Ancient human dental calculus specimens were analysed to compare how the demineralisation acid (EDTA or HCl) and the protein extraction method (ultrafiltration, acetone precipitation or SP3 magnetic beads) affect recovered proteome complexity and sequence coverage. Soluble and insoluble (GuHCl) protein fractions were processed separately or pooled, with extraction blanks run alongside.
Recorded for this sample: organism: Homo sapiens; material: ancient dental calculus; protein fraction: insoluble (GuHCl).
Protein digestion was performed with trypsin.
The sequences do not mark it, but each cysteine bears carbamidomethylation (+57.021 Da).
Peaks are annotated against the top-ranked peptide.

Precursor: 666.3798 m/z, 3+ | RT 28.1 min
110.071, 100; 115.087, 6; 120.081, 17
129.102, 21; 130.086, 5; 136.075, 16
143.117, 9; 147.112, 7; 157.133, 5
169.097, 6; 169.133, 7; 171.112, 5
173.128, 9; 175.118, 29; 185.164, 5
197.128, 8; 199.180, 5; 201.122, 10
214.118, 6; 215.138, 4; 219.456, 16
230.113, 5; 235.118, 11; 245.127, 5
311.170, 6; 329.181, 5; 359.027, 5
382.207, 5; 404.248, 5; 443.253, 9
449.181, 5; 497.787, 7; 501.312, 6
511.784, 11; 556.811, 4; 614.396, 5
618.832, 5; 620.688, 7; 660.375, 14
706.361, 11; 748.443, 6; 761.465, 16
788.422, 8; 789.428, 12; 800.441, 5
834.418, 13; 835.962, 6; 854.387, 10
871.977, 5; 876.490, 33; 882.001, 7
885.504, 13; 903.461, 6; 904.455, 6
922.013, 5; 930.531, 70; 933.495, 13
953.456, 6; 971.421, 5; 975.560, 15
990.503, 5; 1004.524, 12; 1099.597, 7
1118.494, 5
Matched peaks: y1+ (175.118), y4+ (501.312), y5+ (614.396), y6+ (761.465), y7+ (876.490), y8+ (975.560), y9++ (556.811), y15++ (882.001), y16++ (930.531), y16+++ (620.688), b2+ (235.118), b8+ (885.504), b8++ (443.253), b9++ (511.784), b11++ (618.832), y16-NH3++ (922.013), prec-H2O+++ (660.375), int. VN (214.118), int. PGVQ (382.207), imm. H (110.071), imm. F (120.081)
Best candidate: HPIRPGVQHVDFLLVNR
Match confidence: 99%
Molecular formula: C91H145N29O22
Precursor error: +2.8 ppm
Matched intensity: 54%
Backbone bonds with an ion: 9 of 16
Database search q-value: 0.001
Measured neutral mass: 1996.118 Da
Order not fixed by the main ion series: I3-Q8, L14-N16